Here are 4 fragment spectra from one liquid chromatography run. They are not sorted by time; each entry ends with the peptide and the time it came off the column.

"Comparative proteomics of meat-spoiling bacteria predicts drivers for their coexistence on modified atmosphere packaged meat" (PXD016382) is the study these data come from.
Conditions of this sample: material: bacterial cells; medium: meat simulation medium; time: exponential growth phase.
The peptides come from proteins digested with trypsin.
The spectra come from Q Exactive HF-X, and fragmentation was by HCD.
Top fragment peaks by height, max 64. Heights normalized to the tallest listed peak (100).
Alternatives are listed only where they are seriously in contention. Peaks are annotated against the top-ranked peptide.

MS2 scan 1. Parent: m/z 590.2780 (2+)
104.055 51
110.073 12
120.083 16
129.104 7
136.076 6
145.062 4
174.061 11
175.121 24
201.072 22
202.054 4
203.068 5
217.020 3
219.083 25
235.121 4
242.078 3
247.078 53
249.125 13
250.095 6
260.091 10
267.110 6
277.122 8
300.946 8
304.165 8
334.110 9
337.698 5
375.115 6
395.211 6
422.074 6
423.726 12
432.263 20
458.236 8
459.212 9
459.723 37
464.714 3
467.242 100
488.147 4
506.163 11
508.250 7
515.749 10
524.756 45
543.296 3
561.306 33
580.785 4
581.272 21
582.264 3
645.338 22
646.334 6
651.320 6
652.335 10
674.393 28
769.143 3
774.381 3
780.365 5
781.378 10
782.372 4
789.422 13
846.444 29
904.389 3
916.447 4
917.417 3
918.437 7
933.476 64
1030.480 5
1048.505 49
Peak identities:
467.242	y8++
933.476	y8
247.078	b2
104.055	immonium M
1048.505	y9
524.756	y9++
561.306	y4
846.444	y7
674.393	y5
219.083	a2
175.121	y1
581.272	prec-H2O++
432.263	y3
789.422	y6
423.726	y7++
506.163	b5
260.091	internal DSG
515.749	y9-H2O++
334.110	b3
304.165	y2
458.236	y8-H2O++
395.211	y6++
337.698	y5++
203.068	internal DS
145.062	internal SG
488.147	b5-H2O
916.447	y8-NH3
242.078	internal DSG-H2O
543.296	y4-H2O
Ranked matches: {"MDSGDIEKER": "very strong"}
tR = 28.1 min

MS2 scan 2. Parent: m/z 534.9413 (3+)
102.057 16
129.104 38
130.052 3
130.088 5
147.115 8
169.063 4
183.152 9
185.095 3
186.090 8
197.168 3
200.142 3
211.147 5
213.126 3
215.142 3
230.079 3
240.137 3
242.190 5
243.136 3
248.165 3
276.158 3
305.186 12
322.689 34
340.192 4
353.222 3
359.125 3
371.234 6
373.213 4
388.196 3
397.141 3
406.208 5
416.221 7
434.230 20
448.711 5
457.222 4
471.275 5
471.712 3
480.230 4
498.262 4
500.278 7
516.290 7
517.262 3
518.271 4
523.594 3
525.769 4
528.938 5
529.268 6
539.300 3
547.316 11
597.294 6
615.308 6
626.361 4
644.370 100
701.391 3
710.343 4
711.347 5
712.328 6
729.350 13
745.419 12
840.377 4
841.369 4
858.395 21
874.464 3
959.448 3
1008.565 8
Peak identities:
644.370	y6
129.104	y1-H2O
322.689	y6++
858.395	b7
434.230	y4
102.057	immonium E
729.350	b6
745.419	y7
305.186	y3
547.316	y5
183.152	internal PI-CO
147.115	y1
500.278	b4
416.221	y4-H2O
371.234	b3
712.328	b6-NH3
615.308	b5
597.294	b5-H2O
529.268	prec-NH3+++
211.147	internal PI
242.190	b2
711.347	b6-H2O
528.938	prec-H2O+++
130.088	y1-NH3
626.361	y6-H2O
498.262	internal PIEGT
340.192	internal PIE
373.213	y7++
840.377	b7-H2O
480.230	b8++
841.369	b7-NH3
248.165	y2
471.712	b8-NH3++
230.079	internal N(deam)N
243.136	internal IE
353.222	b3-H2O
959.448	b8
215.142	internal IE-CO
359.125	internal EN(deam)N
874.464	y8
Ranked matches: {"KIEEN(deam)NETPIEGTK": "strong", "KIEENN(deam)ETPIEGTK": "very weak"}
Localization is not certain.
tR = 30.1 min

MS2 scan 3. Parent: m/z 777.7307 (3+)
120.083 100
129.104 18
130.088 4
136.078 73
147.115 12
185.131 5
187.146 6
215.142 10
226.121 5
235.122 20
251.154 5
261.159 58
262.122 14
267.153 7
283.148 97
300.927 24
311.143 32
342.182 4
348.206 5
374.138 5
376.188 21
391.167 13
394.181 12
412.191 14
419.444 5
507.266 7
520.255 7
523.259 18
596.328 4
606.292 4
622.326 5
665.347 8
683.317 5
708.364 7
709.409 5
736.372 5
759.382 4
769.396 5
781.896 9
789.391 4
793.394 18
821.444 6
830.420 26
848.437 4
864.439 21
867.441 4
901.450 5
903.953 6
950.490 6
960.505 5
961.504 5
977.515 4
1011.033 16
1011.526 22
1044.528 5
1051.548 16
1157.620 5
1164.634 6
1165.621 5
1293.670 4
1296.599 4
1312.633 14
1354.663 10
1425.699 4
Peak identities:
120.083	immonium F
283.148	a2
136.078	immonium Y
261.159	y2
311.143	b2
830.420	y15++
1011.526	y18++ iso1
864.439	y8
376.188	y3
235.122	internal PH
793.394	y7
129.104	y1-H2O
523.259	y4
1011.033	y18++
1312.633	y12
412.191	b3
147.115	y1
394.181	b3-H2O
1354.663	b11
215.142	internal TL
781.896	y14++
520.255	internal PHIGD
507.266	b4-H2O
903.953	y16++
187.146	internal TL-CO
769.396	b6
348.206	internal PHI
736.372	y6
251.154	internal HI
622.326	y5
185.131	internal IA
960.505	y17++
977.515	y9
342.182	internal AGNV
130.088	y1-NH3
Ranked matches: {"FYTLFPHIGDYIAGNVFN(deam)NK": "strong", "FYTLFPHIGDYIAGNVFNN(deam)K": "very weak"}
Localization is not certain.
tR = 62.6 min

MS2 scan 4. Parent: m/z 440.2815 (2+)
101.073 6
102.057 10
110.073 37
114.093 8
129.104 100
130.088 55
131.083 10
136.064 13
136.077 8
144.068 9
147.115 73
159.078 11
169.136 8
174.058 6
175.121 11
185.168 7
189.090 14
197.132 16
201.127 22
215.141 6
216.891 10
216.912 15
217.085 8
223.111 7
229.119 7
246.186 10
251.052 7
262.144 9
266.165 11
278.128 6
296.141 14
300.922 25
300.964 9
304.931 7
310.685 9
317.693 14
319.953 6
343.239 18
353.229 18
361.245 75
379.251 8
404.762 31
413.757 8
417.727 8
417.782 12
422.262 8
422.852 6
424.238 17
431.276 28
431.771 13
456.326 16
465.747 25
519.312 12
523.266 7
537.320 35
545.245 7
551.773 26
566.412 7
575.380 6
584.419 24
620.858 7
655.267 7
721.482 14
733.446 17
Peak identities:
129.104	y1-H2O
361.245	y6++
147.115	y1
130.088	y1-NH3
110.073	immonium H
537.320	b5
404.762	y7++
431.276	prec-H2O++
584.419	y5
343.239	y3
733.446	b7
424.238	b4
197.132	internal PV
456.326	y4
317.693	b6++
296.141	b3
721.482	y6
431.771	prec-NH3++
519.312	b5-H2O
159.078	b2
266.165	internal HK
246.186	y2
131.083	a2
169.136	internal PV-CO
379.251	internal HKL
278.128	b3-H2O
Ranked matches: {"ASHKLPVK": "very strong"}
tR = 24.3 min